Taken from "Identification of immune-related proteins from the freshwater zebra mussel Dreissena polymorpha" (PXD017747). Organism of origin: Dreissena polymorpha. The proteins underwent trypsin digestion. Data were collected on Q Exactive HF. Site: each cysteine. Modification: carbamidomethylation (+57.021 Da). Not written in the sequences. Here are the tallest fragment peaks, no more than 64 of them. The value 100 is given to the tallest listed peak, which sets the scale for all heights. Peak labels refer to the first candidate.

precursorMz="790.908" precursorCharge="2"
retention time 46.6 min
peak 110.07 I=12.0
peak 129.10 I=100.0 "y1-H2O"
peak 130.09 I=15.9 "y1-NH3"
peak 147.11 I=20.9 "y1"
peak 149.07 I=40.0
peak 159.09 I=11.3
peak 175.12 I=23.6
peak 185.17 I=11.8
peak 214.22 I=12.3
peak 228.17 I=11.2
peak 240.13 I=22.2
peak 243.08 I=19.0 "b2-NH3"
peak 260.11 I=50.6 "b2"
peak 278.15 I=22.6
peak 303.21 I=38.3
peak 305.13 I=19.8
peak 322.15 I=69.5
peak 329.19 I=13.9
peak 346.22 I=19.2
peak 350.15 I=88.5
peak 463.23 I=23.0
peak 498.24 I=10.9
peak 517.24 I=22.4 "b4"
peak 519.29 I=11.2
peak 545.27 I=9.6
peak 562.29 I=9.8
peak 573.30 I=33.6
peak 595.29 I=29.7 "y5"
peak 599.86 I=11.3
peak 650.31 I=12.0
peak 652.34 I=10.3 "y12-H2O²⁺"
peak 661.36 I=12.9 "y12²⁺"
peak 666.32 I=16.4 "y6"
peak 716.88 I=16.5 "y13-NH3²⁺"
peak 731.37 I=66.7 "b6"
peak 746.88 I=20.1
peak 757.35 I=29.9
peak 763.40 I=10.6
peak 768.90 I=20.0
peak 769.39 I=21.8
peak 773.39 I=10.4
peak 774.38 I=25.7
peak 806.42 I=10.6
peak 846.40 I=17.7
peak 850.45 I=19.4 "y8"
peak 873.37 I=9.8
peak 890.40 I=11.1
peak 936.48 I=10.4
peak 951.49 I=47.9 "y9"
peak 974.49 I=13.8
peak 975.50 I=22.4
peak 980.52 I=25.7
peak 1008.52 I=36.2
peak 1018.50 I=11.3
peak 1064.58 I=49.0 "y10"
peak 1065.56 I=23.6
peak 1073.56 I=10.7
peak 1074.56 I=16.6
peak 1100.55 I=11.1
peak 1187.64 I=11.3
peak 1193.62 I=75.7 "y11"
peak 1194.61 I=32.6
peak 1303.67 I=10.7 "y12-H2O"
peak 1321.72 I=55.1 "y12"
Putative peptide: MQKEITALAP[+15.9949]STM[+15.9949]K
Match probability: 70%
Observed mass: 1579.801 Da